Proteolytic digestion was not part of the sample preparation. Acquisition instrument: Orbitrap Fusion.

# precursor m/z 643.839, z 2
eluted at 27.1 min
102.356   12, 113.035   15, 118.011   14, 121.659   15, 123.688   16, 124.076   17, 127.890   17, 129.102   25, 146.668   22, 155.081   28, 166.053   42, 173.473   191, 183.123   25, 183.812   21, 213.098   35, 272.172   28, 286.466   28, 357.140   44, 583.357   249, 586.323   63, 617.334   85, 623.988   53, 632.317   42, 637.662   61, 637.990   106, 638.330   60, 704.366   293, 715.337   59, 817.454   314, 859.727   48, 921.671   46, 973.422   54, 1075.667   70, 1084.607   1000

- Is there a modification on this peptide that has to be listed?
  No reportable modification.

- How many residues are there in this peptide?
  The peptide has 12 residues.

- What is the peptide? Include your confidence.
  DSPGILSGEKQR 99%

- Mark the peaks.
  155.081 (int PG), 357.140 (b4+), 586.323 (y11++), 617.334 (y5+), 704.366 (y6+), 817.454 (y7+), 1084.607 (y10+)

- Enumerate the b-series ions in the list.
  b4.

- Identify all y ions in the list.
  y5, y6, y7, y10 and y11.